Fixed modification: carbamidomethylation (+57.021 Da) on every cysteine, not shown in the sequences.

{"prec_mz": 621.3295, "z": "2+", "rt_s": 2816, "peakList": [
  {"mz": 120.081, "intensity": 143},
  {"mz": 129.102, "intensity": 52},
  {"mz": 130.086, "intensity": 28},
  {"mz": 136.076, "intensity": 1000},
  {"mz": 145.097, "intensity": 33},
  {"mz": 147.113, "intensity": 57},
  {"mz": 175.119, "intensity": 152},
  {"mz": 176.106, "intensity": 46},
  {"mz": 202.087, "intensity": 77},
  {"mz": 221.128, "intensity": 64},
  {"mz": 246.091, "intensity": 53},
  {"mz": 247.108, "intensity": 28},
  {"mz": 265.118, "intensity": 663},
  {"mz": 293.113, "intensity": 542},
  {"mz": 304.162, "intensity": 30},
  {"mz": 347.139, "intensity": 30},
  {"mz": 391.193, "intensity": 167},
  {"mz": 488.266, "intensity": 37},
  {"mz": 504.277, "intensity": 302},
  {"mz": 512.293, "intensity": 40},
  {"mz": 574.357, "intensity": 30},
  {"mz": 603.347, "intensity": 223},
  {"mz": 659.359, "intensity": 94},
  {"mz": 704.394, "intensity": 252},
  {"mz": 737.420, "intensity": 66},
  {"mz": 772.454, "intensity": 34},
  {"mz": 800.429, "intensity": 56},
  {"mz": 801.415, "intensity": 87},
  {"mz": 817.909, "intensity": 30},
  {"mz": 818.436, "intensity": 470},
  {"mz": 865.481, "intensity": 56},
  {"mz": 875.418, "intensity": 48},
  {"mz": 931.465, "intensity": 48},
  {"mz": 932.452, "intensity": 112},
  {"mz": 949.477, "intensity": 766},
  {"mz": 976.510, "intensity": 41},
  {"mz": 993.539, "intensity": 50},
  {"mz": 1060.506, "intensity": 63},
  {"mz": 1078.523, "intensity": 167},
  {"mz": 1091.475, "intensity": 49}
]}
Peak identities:
y1: 147.113
y5: 574.357
y6: 737.420
y7: 865.481
y8: 993.539
y1-H2O: 129.102
y1-NH3: 130.086
y8-NH3: 976.510
y8-H2O(2+): 488.266
b9-NH3: 1078.523
a2: 221.128
immonium F: 120.081
immonium Y: 136.076
Sequences that fit:
1. FTQQYNSLLK (99%)
Mods: none
Precursor mass error: -0.6 ppm
Intensity explained: 28%
Backbone bonds with an ion: 5 of 9
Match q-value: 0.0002
From protein: Clusterin (clu, A0A8C4DXL4)
Residues: 345-354
Stretches of unproven order: F1-T2, N6-L9
Probably mixed in: YEMDTVLSER (2+, m/z 621.79): y1 175.119, b2 293.113, y2 304.162, y3 391.193, y4 504.277, y5 603.347, y6 704.394

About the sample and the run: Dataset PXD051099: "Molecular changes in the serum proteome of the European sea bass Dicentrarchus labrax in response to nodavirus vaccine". Sample from Dicentrarchus labrax. The sample: material: blood serum. Digestion: trypsin. Instrument used: Orbitrap Exploris 480.